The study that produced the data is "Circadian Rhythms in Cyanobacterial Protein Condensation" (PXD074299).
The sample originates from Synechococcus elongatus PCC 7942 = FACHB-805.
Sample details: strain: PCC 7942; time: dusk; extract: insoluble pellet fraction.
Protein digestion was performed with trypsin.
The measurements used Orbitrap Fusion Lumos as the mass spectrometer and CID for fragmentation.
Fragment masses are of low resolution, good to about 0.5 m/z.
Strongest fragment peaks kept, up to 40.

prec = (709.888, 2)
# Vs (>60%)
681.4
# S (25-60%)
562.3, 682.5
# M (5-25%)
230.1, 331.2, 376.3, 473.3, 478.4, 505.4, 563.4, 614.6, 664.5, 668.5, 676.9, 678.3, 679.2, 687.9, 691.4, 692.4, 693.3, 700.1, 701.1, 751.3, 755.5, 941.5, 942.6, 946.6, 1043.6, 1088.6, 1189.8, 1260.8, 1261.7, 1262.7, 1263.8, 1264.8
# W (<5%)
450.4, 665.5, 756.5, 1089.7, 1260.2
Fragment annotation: {"b1": 331.2, "y1": 376.3, "a2": 450.4, "b2": 478.4, "y2": 505.4, "b3": 664.5, "b3 13C": 665.5, "y3": 668.5, "prec-H2O^2+": 701.1, "b4": 751.3, "y4": 755.5, "y4 13C": 756.5, "y5": 941.5, "y5 13C": 942.6, "b6": 1043.6, "y6": 1088.6, "y6 13C": 1089.7}
Proposed sequence: (+229.16)-TFWSYEK(+229.16)
Probability correct: 99%
Calculated mass: 1417.7647 Da; Intensity explained: 32%; From protein: Elongator protein 3/MiaB/NifB (Synpcc7942_1621, Q31MR8); Position in protein: 13-19; Observed mass: 1417.761 Da; Order not fixed by the main ion series: none